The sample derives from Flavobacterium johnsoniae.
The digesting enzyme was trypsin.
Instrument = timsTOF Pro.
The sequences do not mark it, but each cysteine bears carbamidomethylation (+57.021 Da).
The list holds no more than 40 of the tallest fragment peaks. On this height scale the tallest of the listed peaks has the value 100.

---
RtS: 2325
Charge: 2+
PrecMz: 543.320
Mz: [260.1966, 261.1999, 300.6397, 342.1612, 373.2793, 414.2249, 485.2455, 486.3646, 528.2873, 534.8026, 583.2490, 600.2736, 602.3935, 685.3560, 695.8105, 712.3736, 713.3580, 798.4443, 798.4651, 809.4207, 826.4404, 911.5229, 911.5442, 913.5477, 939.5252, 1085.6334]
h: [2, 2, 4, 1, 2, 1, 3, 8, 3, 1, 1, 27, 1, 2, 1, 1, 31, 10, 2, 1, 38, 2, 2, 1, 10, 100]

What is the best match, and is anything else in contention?
1. RDNVDLIIK	confident

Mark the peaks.
precursor (1085.63), b7 (826.44), b6 (713.36), b5 (600.27), b8 (939.53), a7 (798.44), y4 (486.36), b5++ (300.64), b4 (485.25), y8-H2O (911.52), y2 (260.20), y3 (373.28), precursor-NH3++ (534.80), b5-NH3 (583.25), b7-NH3 (809.42)

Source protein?
Uncharacterized lipoprotein YddW, UPF0748 family (SAMN05444388_102369, A0A1M5J3A6), residues 224 to 232; the same sequence is also encoded elsewhere (other genes: 1).

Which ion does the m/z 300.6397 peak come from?
At m/z 300.6397 the ion is b5++, which denotes the first 5 residues (RDNVD), charge 2+.

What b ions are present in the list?
b4, b5, b6, b7 and b8.

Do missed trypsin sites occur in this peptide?
1, C-terminal to R1.